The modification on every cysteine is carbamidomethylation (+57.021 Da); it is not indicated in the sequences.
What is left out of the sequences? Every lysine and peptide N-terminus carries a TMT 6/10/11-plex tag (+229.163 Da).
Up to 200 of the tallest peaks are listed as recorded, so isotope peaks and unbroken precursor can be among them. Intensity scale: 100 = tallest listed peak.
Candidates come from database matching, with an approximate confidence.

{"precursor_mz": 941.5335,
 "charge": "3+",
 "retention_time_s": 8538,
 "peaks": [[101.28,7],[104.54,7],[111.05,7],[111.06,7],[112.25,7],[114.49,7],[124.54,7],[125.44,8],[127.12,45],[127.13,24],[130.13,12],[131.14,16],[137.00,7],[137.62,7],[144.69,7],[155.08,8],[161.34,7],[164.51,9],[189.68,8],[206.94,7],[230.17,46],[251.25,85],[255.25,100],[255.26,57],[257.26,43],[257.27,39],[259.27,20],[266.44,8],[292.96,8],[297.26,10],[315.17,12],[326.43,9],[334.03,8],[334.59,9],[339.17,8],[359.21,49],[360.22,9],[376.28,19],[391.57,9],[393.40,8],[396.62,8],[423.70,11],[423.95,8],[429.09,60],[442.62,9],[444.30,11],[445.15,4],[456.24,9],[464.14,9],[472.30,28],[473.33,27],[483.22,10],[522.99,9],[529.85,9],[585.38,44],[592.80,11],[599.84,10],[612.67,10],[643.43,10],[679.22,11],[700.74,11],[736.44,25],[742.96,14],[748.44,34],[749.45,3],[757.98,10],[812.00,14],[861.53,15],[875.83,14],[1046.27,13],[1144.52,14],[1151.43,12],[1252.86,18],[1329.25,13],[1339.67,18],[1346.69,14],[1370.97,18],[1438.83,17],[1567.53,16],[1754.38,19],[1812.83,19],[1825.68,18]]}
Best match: EIIYLCSTEPTDLKDLPK (99%)
Molecular formula: C119[13C]12H215N24[15N]3O38S | Explained intensity: 28% | Species: Cyprinodon variegatus
Marked peaks:
127.12,reporter
127.13,reporter
130.13,reporter
131.14,reporter
230.17,cleaved tag
359.21,b1
360.22,b1 M+1
376.28,y1
444.30,a2
472.30,b2
473.33,y2
529.85,y5^2
585.38,b3
742.96,y9^2
748.44,b4
749.45,b4 M+1
861.53,b5

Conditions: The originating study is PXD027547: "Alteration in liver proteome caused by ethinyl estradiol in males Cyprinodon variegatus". Sampled organism(s): Cyprinodon variegatus. Experimental condition: run type: fraction series; material: liver; sex: male; TMT mix: 5 ethinyl estradiol 100 ng/L pools and 5 solvent control (DMSO) pools; time: 7 days exposure. Protease used: trypsin. The spectra were recorded on LTQ Orbitrap Elite.